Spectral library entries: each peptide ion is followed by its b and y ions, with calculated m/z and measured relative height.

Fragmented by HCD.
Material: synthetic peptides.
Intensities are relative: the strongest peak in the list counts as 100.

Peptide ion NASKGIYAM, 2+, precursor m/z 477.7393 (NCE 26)
150.058   100 [y1]
769.391   60 [y7]
221.095   48 [y2]
805.420   46 [b8]
734.383   44 [b7]
186.087   26 [b2]
571.320   23 [b6]
840.428   12 [y8]
403.214   9 [b8(2+)]
682.359   9 [y6]
384.159   7 [y3]
367.695   7 [b7(2+)]
401.214   4 [b4]
458.236   3 [b5]

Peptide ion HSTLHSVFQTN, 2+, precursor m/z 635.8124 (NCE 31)
381.698   100 [b7(2+)]
519.262   99 [b9(2+)]
909.458   98 [b8]
332.164   95 [b6(2+)]
133.061   77 [y1]
762.389   72 [b7]
455.233   66 [b8(2+)]
576.289   63 [b5]
225.098   59 [b2]
663.321   44 [b6]
234.108   38 [y2]
1037.516   33 [b9]
439.230   29 [b4]

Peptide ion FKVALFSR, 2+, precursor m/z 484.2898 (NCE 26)
692.409   100 [y6]
593.341   48 [y5]
276.171   36 [b2]
410.756   18 [y7(2+)]
375.239   16 [b3]
522.303   12 [y4]
409.219   8 [y3]
446.276   4 [b4]
559.360   3 [b5]
262.151   2 [y2]
820.504   2 [y7]
175.119   1 [y1]
706.429   1 [b6]
346.708   1 [y6(2+)]
793.461   1 [b7]

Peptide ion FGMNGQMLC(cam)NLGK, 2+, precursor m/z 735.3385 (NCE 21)
835.416   100 [y7]
204.134   88 [y2]
591.292   88 [y5]
1020.497   79 [y9]
704.376   72 [y6]
1134.539   62 [y10]
633.294   57 [y11(2+)]
450.181   36 [b4]
1266.543   35 [b11]
431.261   35 [y4]
661.804   35 [y12(2+)]
963.475   27 [y8]
567.773   24 [y10(2+)]
317.218   20 [y3]
879.385   19 [b8]
635.261   19 [b6]
766.301   18 [b7]
336.138   17 [b3]
205.097   17 [b2]
147.113   15 [y1]
1039.416   10 [b9]
1153.459   9 [b10]
1323.564   9 [b12]
507.202   9 [b5]
1265.580   7 [y11]
1322.601   5 [y12]

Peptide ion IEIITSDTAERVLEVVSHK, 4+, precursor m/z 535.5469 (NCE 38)
243.134   100 [b2]
835.939   49 [y15(2+)]
356.217   34 [y9(3+)]
356.218   34 [b3]
371.204   32 [y3]
785.920   29 [b14(2+)]
284.172   28 [y2]
785.415   25 [y14(2+)]
684.386   24 [y12(2+)]
633.862   18 [y11(2+)]
470.272   17 [y4]
741.899   16 [y13(2+)]
569.341   14 [y5]
698.383   11 [y6]
147.113   10 [y1]
892.481   8 [y16(2+)]
598.343   8 [y10(2+)]
570.350   7 [b5]
469.302   6 [b4]
772.409   5 [b7]
285.174   4 [y5(2+)]
910.536   3 [y8]
533.822   2 [y9(2+)]

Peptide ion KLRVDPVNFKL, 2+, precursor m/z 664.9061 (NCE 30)
612.383   100 [b5]
599.359   59 [b10(2+)]
717.429   47 [y6]
1069.615   46 [b9]
922.547   44 [b8]
535.311   39 [b9(2+)]
260.197   30 [y2]
521.308   29 [y4]
461.777   24 [b8(2+)]
808.504   18 [b7]

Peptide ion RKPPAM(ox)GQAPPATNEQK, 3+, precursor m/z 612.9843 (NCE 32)
442.727   100 [y8(2+)]
884.447   91 [y8]
477.253   42 [b9(2+)]
787.394   40 [y7]
441.734   30 [b8(2+)]
953.499   23 [b9]
955.484   18 [y9]
394.201   11 [y7(2+)]
525.779   9 [b10(2+)]
275.171   6 [y2]
478.246   6 [y9(2+)]
285.203   6 [b2]
690.342   6 [y6]
619.305   6 [y5]
882.461   5 [b8]
550.346   5 [b5]
609.824   5 [b12(2+)]
147.113   4 [y1]
349.194   4 [b6(2+)]
781.891   4 [b15(2+)]
518.257   4 [y4]
1140.564   4 [y11]
697.381   3 [b6]
776.875   3 [y15(2+)]
660.348   3 [b13(2+)]
754.403   3 [b7]
377.705   2 [b7(2+)]
717.370   2 [b14(2+)]
404.214   2 [y3]
382.256   1 [b3]
574.306   1 [b11(2+)]
275.677   1 [b5(2+)]
728.348   1 [y14(2+)]
845.920   1 [b16(2+)]
479.309   1 [b4]
1083.543   1 [y10]
1218.641   1 [b12]

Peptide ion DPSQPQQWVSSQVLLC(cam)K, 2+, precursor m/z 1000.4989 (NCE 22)
786.914   100 [y13(2+)]
428.178   92 [b4]
1572.820   74 [y13]
934.503   42 [y8]
307.143   39 [y2]
420.228   30 [y3]
533.312   24 [y4]
1033.571   24 [y9]
1219.650   22 [y10]
1066.495   22 [b9]
781.348   22 [b7]
967.427   19 [b8]
850.943   18 [y14(2+)]
894.459   16 [y15(2+)]
942.985   12 [y16(2+)]
847.471   12 [y7]
653.289   10 [b6]
1347.709   9 [y11]
632.380   9 [y5]
213.087   8 [b2]
300.119   8 [b3]
1580.770   7 [b14]
1693.854   7 [b15]
1467.686   6 [b13]
147.113   5 [y1]
760.439   5 [y6]
1153.527   4 [b10]
525.230   3 [b5]
1368.618   3 [b12]
1475.767   2 [y12]
1240.559   2 [b11]
1787.911   1 [y15]
1853.885   1 [b16]
1700.879   1 [y14]